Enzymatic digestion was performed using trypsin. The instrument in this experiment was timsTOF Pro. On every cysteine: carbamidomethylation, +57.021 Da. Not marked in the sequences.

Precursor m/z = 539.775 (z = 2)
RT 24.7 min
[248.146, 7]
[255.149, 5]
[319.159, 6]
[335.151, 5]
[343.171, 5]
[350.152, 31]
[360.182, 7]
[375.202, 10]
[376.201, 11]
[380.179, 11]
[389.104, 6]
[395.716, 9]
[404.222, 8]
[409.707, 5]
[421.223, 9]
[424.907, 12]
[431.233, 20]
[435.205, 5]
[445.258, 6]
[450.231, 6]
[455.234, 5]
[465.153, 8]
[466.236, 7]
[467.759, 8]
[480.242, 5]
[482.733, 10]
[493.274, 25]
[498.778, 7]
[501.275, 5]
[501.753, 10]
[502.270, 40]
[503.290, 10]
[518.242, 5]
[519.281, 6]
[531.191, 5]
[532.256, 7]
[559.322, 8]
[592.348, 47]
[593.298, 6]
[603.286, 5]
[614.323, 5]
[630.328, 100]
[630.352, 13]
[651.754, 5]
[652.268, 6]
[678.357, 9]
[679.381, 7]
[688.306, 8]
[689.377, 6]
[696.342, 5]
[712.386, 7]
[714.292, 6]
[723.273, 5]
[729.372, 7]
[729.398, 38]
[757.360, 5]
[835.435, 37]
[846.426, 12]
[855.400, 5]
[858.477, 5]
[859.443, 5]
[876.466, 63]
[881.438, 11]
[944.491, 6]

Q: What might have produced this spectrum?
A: {"AMFVQAAANR": 0.99}

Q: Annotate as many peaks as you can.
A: y3-NH3 (343.171) | b3 (350.152) | internal FVQ (375.202) | y4 (431.233) | y5 (502.270) | y6 (630.328) | y7 (729.398) | y8-NH3 (859.443) | y8 (876.466)

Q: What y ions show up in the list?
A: y4, y5, y6, y7 and y8.